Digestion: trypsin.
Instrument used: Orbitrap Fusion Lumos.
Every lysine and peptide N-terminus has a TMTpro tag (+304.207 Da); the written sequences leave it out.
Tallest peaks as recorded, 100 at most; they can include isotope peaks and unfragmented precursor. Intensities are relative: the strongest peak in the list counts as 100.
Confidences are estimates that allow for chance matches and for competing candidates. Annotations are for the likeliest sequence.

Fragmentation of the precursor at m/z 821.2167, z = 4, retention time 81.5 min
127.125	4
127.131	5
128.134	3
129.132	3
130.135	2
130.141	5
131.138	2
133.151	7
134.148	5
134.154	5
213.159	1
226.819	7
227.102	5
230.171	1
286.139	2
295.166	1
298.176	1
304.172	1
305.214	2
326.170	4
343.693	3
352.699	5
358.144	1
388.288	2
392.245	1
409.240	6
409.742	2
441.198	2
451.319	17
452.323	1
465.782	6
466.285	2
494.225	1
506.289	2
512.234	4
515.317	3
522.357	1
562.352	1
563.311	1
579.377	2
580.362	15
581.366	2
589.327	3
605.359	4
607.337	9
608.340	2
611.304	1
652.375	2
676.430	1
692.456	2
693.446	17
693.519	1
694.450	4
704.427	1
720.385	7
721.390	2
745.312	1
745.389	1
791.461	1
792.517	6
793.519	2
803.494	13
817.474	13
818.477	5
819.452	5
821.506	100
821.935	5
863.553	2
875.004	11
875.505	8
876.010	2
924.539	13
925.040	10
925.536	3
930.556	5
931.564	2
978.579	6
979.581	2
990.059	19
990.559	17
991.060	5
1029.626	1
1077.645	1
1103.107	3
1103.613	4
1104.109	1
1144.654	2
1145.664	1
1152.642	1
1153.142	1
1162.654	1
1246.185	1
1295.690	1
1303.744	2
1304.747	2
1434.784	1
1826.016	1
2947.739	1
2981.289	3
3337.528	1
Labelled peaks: 451.319 y(1)+ +K, 580.362 y(2)+ +E, 693.446 y(3)+ +L, 792.517 y(4)+ +V, 863.553 y(5)+ +A, 978.579 y(6)+ +N(deam), 1077.645 y(7)+ +V, 1303.744 y(9)+ +PE, 652.375 y(9)++, 1434.784 y(10)+ +M, 392.245 b(1)+ +S, 506.289 b(2)+ +N, 607.337 b(3)+ +T, 817.474 b(5)+ +PI, 930.556 b(6)+ +L, 1029.626 b(7)+ +V, 1144.654 b(8)+ +D, 875.004 b(11)++ +GKD, 924.539 b(12)++ +V, 990.059 b(13)++ +M, 1103.107 b(15)++ +PE, 1152.642 b(16)++ +V, 562.352 y(2)-H2O+, 589.327 b(3)-H2O+, 213.159 internal LV, 227.102 internal PE, 286.139 internal VN(deam)A, 326.170 internal PEV, 358.144 internal MPE, 441.198 internal PEVN(deam), 512.234 internal PEVN(deam)A, 605.359 internal DGK, 611.304 internal PEVN(deam)AV, 704.427 internal VDGK, 720.385 internal DGKD, 305.214 tag ion, 127.125 tag reporter, 127.131 tag reporter, 128.134 tag reporter, 129.132 tag reporter, 130.135 tag reporter, 130.141 tag reporter, 131.138 tag reporter, 133.151 tag reporter, 134.148 tag reporter, 134.154 tag reporter, 452.323 y(1)+ isotope, 581.366 y(2)+ isotope, 608.340 b(3)+ isotope, 694.450 y(3)+ isotope, 721.390 internal DGKD isotope, 793.519 y(4)+ isotope, 818.477 b(5)+ isotope, 875.505 b(11)++ isotope, 876.010 b(11)++ 2nd isotope, 925.040 b(12)++ isotope, 925.536 b(12)++ 2nd isotope, 931.564 b(6)+ isotope, 979.581 y(6)+ isotope, 990.559 b(13)++ isotope, 991.060 b(13)++ 2nd isotope, 1103.613 b(15)++ isotope, 1104.109 b(15)++ 2nd isotope, 1145.664 b(8)+ isotope, 1153.142 b(16)++ isotope, 1304.747 y(9)+ isotope
Putative peptide: SNTPILVDGKDVMPEVN(deam)AVLEK (confidence 50%) or SNTPIIVDGKDVMPEVN(deam)AVLEK (confidence 50%)
Mass alone cannot separate the I and L versions.
Neutral mass: 3280.838 Da